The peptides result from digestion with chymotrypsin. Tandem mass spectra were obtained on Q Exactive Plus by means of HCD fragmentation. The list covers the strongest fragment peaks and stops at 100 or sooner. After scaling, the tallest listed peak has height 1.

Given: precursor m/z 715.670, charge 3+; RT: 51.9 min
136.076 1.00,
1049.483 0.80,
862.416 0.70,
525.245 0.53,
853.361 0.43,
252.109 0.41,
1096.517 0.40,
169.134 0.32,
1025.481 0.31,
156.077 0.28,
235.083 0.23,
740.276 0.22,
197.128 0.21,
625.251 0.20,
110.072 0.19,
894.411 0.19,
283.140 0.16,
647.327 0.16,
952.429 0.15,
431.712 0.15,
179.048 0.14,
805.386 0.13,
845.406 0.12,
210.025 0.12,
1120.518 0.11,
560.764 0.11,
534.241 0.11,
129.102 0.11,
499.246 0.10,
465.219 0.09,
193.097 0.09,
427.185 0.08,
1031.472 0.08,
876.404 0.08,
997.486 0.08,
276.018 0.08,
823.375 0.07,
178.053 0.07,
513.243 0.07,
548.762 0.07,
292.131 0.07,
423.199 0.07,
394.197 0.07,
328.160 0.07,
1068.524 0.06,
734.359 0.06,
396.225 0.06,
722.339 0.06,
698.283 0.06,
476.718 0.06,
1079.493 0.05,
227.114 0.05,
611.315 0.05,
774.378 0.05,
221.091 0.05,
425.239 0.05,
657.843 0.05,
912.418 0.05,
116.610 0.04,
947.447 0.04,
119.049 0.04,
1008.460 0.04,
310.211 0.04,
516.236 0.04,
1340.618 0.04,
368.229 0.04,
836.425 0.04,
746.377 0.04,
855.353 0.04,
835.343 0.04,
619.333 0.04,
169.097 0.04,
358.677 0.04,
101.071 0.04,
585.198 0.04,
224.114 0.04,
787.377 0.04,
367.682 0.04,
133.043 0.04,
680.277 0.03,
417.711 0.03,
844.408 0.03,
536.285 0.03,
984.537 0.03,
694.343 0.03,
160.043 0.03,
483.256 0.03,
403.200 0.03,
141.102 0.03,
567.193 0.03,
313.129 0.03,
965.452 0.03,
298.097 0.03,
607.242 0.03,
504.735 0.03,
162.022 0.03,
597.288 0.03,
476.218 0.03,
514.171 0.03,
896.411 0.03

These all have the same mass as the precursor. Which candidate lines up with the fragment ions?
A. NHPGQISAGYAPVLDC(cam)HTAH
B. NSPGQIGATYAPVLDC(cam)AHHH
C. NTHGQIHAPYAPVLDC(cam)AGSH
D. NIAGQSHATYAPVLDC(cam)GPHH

NHPGQISAGYAPVLDC(cam)HTAH (A).

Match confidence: confident
Annotated peaks: 156.077 = y1 +H, 227.114 = y2 +A, 328.160 = y3 +T, 465.219 = y4 +H, 625.251 = y5 +C(cam), 313.129 = y5++, 740.276 = y6 +D, 853.361 = y7 +L, 427.185 = y7++, 952.429 = y8 +V, 476.718 = y8++, 1049.483 = y9 +P, 525.245 = y9++, 1120.518 = y10 +A, 560.764 = y10++, 947.447 = y18++, 252.109 = b2 +NH, 534.241 = b5 +PGQ, 647.327 = b6 +I, 734.359 = b7 +S, 367.682 = b7++, 403.200 = b8++ +A, 862.416 = b9 +G, 431.712 = b9++, 1025.481 = b10 +Y, 513.243 = b10++, 1096.517 = b11 +A, 548.762 = b11++, 597.288 = b12++ +P, 607.242 = y5-H2O, 835.343 = y7-H2O, 1031.472 = y9-H2O, 235.083 = b2-NH3, 516.236 = b5-H2O, 358.677 = b7-H2O++, 787.377 = b8-H2O, 394.197 = b8-H2O++, 844.408 = b9-H2O, 423.199 = b9-NH3++, 1008.460 = b10-NH3, 504.735 = b10-NH3++, 1079.493 = b11-NH3, 224.114 = a2, 619.333 = a6, 997.486 = a10, 1068.524 = a11, 141.102 = int. AP-CO, 169.097 = int. AP, 169.134 = int. PV-CO, 193.097 = int. GY-CO, 197.128 = int. PV, 221.091 = int. GY, 283.140 = int. PGQ, 292.131 = int. AGY, 298.097 = int. C(cam)H, 310.211 = int. PVL, 396.225 = int. PGQI, 425.239 = int. PVLD, 483.256 = int. PGQIS, 514.171 = int. DC(cam)HT, 101.071 = Q immonium, 110.072 = H immonium, 133.043 = C(cam) immonium, 136.076 = Y immonium